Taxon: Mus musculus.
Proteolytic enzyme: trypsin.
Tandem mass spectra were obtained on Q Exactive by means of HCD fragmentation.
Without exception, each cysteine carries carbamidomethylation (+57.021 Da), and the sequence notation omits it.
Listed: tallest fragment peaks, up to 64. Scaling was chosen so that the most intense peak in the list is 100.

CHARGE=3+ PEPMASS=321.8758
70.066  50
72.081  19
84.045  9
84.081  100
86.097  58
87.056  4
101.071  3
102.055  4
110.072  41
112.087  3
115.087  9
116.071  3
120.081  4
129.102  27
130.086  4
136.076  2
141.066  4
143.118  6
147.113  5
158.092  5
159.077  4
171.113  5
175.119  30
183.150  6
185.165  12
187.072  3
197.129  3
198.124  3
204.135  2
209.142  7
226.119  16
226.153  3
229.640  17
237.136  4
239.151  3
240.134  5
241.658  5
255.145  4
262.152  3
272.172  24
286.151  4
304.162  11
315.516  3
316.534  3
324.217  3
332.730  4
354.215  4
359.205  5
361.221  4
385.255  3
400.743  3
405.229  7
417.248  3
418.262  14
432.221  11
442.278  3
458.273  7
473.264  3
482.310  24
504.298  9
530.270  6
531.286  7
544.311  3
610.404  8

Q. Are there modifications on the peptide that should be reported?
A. None to report.

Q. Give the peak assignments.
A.
- 70.066: immonium P
- 84.045: immonium Q-17
- 84.081: immonium K-17
- 86.097: immonium L/I
- 101.071: immonium Q
- 112.087: immonium R-17
- 158.092: y1-17
- 175.119: y1
- 226.153: b2
- 241.658: b4(2+)
- 255.145: y2-17
- 272.172: y2
- 354.215: b3
- 361.221: y6-17(2+)
- 385.255: y3
- 418.262: y7(2+)
- 482.310: b4
- 610.404: y5

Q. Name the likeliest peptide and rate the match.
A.
* KPQKPIPR, 0.99